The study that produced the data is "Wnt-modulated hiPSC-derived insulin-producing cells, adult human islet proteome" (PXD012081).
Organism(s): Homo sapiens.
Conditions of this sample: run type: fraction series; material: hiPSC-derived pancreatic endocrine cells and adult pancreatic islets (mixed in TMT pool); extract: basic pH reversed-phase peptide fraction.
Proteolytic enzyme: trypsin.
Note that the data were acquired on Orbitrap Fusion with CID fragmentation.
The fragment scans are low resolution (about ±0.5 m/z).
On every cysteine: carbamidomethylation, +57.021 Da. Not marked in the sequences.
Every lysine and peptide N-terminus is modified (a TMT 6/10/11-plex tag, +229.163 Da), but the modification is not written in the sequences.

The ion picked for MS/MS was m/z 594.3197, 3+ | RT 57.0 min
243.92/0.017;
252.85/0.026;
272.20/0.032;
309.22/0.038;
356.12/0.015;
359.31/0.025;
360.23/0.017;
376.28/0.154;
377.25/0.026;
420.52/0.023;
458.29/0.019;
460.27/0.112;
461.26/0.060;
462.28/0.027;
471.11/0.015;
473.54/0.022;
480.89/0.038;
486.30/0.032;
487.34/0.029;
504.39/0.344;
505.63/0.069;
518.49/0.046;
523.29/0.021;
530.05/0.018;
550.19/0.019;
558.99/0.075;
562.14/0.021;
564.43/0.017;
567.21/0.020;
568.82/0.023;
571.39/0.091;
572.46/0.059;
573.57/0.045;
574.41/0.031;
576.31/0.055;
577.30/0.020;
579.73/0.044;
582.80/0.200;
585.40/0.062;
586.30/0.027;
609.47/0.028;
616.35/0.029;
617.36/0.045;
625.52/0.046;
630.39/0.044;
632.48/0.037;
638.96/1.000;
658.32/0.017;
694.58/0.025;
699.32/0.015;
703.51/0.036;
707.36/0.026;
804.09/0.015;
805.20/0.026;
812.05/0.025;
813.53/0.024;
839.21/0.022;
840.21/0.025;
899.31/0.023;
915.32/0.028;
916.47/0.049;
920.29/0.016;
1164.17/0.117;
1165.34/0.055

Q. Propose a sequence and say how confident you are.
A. EVLSM[Oxidation]DDEIQK
Confidence in the match: confident, 99%
Not ruled out: none

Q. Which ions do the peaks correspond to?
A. y1 (376.28) | y1+i (377.25) | b2 (458.29) | y2-H2O (486.30) | y2 (504.39) | b3 (571.39) | b8(2+) (582.80) | y3 (617.36) | b9(2+) (638.96)